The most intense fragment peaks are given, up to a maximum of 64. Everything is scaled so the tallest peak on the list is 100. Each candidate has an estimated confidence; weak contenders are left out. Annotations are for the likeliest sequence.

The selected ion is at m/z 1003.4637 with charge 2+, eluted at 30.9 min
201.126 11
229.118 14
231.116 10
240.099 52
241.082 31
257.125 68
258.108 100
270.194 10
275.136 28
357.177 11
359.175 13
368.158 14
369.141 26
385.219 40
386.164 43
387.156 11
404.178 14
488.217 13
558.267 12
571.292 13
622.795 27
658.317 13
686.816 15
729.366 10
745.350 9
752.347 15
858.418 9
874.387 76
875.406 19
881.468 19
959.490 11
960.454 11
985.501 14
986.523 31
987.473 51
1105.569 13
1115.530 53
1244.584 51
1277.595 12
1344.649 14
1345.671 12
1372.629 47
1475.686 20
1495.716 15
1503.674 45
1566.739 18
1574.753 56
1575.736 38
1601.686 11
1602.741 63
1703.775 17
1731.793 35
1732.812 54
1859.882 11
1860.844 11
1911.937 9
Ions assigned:
* 275.136 = y2+
* 404.178 = y3+
* 270.194 = b2+
* 385.219 = b3+
* 571.292 = b5+
* 658.317 = b6+
* 745.350 = b7+
* 874.387 = b8+
* 987.473 = b9+
* 1115.530 = b10+
* 558.267 = b10++
* 1244.584 = b11+
* 622.795 = b11++
* 1372.629 = b12+
* 686.816 = b12++
* 1503.674 = b13+
* 752.347 = b13++
* 1602.741 = b14+
* 1731.793 = b15+
* 257.125 = y2-H2O+
* 258.108 = y2-NH3+
* 386.164 = y3-H2O+
* 387.156 = y3-NH3+
* 1344.649 = a12+
* 1475.686 = a13+
* 1574.753 = a14+
* 201.126 = int(LD-CO)
* 229.118 = int(LD)
* 231.116 = int(MV)
* 357.177 = int(VEQ)
* 359.175 = int(QMV)
* 488.217 = int(EQMV)
Sequences that fit:
* RLDGESSELQEQMVEQQ [0.99]
Chemical formula: C80H132N24O34S; Theoretical neutral mass: 2004.9058 Da; Cleavages seen: 13 of 16; Source protein: Myosin-14 (MYH14, Q7Z406); Position in protein: 1076-1092; Species: Homo sapiens; Measured neutral mass: 2004.913 Da; Specificity: one end was not made by the enzyme

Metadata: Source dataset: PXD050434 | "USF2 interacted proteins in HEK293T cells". Species of origin: Homo sapiens. Experimental condition: strain: HEK293T; material: cells; genotype: overexpression of GFP-USF2; treatment: GFP-Trap pull-down (bait GFP-USF2); extract: GFP-Trap eluate. Digestion enzyme: trypsin. Note that the data were acquired on Orbitrap Exploris 240 with HCD fragmentation.